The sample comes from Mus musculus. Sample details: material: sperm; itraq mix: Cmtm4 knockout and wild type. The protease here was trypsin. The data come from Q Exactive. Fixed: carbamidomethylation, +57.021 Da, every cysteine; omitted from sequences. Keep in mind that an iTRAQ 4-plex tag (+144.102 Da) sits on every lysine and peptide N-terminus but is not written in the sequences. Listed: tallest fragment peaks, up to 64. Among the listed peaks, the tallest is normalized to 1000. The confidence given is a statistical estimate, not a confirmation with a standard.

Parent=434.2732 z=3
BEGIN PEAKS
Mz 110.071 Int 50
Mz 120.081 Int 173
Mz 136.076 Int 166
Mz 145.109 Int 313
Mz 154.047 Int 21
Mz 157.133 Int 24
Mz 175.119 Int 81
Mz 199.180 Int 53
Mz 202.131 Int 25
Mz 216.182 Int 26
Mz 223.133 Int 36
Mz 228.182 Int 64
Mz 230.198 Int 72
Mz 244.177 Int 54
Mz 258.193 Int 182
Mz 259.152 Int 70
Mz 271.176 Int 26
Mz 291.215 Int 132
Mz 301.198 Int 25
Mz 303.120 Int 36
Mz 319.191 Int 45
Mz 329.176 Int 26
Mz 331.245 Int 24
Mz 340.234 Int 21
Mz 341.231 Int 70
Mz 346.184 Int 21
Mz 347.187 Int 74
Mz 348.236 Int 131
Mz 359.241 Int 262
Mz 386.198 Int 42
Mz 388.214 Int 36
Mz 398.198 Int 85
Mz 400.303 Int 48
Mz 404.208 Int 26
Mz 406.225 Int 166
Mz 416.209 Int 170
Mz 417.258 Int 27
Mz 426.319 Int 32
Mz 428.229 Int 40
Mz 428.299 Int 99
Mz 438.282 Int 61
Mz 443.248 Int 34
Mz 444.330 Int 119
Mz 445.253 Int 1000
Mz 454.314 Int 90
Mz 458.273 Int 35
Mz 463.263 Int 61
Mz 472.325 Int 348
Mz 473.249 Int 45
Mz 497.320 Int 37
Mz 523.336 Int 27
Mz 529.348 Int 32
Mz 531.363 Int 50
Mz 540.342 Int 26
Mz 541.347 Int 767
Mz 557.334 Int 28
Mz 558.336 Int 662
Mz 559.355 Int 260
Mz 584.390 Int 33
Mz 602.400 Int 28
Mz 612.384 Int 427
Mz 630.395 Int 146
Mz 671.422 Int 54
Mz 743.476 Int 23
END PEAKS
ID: LTLSALLD[Dehydrated]GK
Confidence: tentative, 45%
Other candidates: LTLSALID[Dehydrated]GK [tentative, 45%]
Ions assigned (first sequence):
BEGIN PEAKS
Mz 110.071 Int 50 (?)
Mz 120.081 Int 173 (?)
Mz 136.076 Int 166 (?)
Mz 145.109 Int 313 (cleaved tag)
Mz 154.047 Int 21 (?)
Mz 157.133 Int 24 (?)
Mz 175.119 Int 81 (?)
Mz 199.180 Int 53 (?)
Mz 202.131 Int 25 (?)
Mz 216.182 Int 26 (?)
Mz 223.133 Int 36 (y3++)
Mz 228.182 Int 64 (?)
Mz 230.198 Int 72 (a1)
Mz 244.177 Int 54 (?)
Mz 258.193 Int 182 (b1)
Mz 259.152 Int 70 (?)
Mz 271.176 Int 26 (?)
Mz 291.215 Int 132 (y1)
Mz 301.198 Int 25 (?)
Mz 303.120 Int 36 (?)
Mz 319.191 Int 45 (?)
Mz 329.176 Int 26 (?)
Mz 331.245 Int 24 (a2)
Mz 340.234 Int 21 (?)
Mz 341.231 Int 70 (b2-H2O)
Mz 346.184 Int 21 (?)
Mz 347.187 Int 74 (?)
Mz 348.236 Int 131 (y2)
Mz 359.241 Int 262 (b2)
Mz 386.198 Int 42 (?)
Mz 388.214 Int 36 (?)
Mz 398.198 Int 85 (?)
Mz 400.303 Int 48 (?)
Mz 404.208 Int 26 (?)
Mz 406.225 Int 166 (?)
Mz 416.209 Int 170 (?)
Mz 417.258 Int 27 (?)
Mz 426.319 Int 32 (?)
Mz 428.229 Int 40 (y3-NH3)
Mz 428.299 Int 99 (?)
Mz 438.282 Int 61 (?)
Mz 443.248 Int 34 (?)
Mz 444.330 Int 119 (a3)
Mz 445.253 Int 1000 (y3)
Mz 454.314 Int 90 (b3-H2O)
Mz 458.273 Int 35 (?)
Mz 463.263 Int 61 (?)
Mz 472.325 Int 348 (b3)
Mz 473.249 Int 45 (?)
Mz 497.320 Int 37 (?)
Mz 523.336 Int 27 (?)
Mz 529.348 Int 32 (?)
Mz 531.363 Int 50 (a4)
Mz 540.342 Int 26 (?)
Mz 541.347 Int 767 (b4-H2O)
Mz 557.334 Int 28 (?)
Mz 558.336 Int 662 (y4)
Mz 559.355 Int 260 (b4)
Mz 584.390 Int 33 (?)
Mz 602.400 Int 28 (a5)
Mz 612.384 Int 427 (b5-H2O)
Mz 630.395 Int 146 (b5)
Mz 671.422 Int 54 (y5)
Mz 743.476 Int 23 (b6)
END PEAKS